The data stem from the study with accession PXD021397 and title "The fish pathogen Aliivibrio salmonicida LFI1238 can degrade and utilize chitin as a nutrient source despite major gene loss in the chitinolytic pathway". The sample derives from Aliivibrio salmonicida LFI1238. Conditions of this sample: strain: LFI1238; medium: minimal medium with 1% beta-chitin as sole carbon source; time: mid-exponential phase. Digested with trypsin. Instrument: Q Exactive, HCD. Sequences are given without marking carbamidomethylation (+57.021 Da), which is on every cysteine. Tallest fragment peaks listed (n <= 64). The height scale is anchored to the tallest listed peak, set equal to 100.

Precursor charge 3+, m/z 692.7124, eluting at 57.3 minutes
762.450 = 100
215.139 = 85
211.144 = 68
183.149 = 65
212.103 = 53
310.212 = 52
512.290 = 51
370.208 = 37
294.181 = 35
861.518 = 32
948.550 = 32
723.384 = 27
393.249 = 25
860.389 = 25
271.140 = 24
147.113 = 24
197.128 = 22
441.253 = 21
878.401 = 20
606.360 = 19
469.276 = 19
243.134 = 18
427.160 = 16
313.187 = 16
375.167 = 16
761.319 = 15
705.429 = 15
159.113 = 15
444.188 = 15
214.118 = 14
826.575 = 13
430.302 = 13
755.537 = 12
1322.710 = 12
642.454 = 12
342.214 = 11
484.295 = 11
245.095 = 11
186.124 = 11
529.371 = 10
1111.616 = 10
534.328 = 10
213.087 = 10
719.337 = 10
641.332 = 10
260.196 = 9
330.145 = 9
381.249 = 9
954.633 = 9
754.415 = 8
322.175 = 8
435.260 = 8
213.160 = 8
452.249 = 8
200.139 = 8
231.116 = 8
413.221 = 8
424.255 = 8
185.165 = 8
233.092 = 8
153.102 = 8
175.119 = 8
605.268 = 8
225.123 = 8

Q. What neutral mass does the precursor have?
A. Evaluating 3 × (m/z − 1.00728) gives 2075.115 Da.

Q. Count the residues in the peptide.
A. 19 amino acid residues.

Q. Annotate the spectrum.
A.
| m/z | ion |
|---|---|
| 147.113 | y1 |
| 197.128 | y3 2+ |
| 215.139 | a2 |
| 225.123 | b2-H2O |
| 243.134 | b2 |
| 271.140 | GVN internal |
| 294.181 | y2 |
| 310.212 | PIV internal |
| 313.187 | VNV internal |
| 322.175 | b3-H2O |
| 370.208 | VGVN internal |
| 375.167 | PNY internal |
| 393.249 | y3 |
| 435.260 | b4-H2O |
| 441.253 | PIVM internal |
| 512.290 | PIVMA internal |
| 534.328 | b5-H2O |
| 606.360 | y5 |
| 705.429 | y6 |
| 754.415 | b7 |
| 762.450 | y7 |
| 861.518 | y8 |
| 948.550 | y9 |
| 1111.616 | y10 |
| 1322.710 | y12 |

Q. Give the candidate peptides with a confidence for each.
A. EIPIVMAPNYSVGVNVVFK - 0.99

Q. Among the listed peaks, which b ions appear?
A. b2 and b7.